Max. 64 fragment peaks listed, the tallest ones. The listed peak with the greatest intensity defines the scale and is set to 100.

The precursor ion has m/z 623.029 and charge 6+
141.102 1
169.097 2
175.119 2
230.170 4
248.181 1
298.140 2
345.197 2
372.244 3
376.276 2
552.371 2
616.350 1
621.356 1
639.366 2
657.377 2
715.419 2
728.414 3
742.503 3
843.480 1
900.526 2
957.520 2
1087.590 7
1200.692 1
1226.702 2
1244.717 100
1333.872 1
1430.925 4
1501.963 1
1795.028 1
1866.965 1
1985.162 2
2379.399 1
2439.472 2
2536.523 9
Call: (tmt)-AAPSTAPAEATPPK(tmt)PGEAEAPPK(tmt)HPGVLK(tmt)
Confidence: strong, 90%
Mods: a TMT 6/10/11-plex tag on the N-terminus, a TMT 6/10/11-plex tag on K14, a TMT 6/10/11-plex tag on K23 and a TMT 6/10/11-plex tag on K29; Bonds covered: 11 of 28; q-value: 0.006; Source protein: BAG family molecular chaperone regulator 3 (BAG3, O95817); Position in protein: 396-424; Species: Homo sapiens; Precursor neutral mass: 3732.130 Da; Order taken from the database: A1-A2, P3-T5, P7-T11, P13-K14, P15-E19, P22-H24, P25-L28
Interpreted peaks: cleaved tag at 230.17, internal PAE at 298.14, b(2) at 372.24, y(1) at 376.28, internal PPK(tmt) at 552.37, b(5)-H2O at 639.37, b(5) at 657.38, b(6) at 728.41, y(5) at 742.50, y(8) at 1333.87, y(9) at 1430.93, y(10) at 1501.96, y(15) at 1985.16, y(17) at 2439.47, y(18) at 2536.52

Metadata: Material from Homo sapiens was analysed. Sample conditions: material: esophageal biopsy; multiplexed: Barrett's esophagus, paired adjacent normal and non-Barrett's control biopsies. The proteins had been digested by trypsin. Note that the instrument was Q Exactive HF-X. Peaks come from MaxQuant's processed lists, in which most multiply charged fragments are given as 1+.